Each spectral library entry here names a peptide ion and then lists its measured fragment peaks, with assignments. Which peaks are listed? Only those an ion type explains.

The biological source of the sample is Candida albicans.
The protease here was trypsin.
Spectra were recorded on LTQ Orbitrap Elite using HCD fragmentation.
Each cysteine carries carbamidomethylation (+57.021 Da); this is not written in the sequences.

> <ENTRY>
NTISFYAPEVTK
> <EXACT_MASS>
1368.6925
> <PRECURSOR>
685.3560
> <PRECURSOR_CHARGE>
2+
m/z Relative annotation
1041.530 457 y9
954.493 180 y8
807.437 253 y7
644.367 261 y6
573.328 798 y5
347.230 160 y3
329.184 157 b3
326.173 254 internal-PEV
311.173 338 b3-H2O
248.163 214 y2
216.099 730 b2
198.089 999 b2-H2O
188.104 530 a2
147.114 547 y1
136.077 890 immonium Y
130.087 301 y1-NH3
129.103 662 y1-H2O
120.082 884 immonium F
$$$$
Certainty: 0.99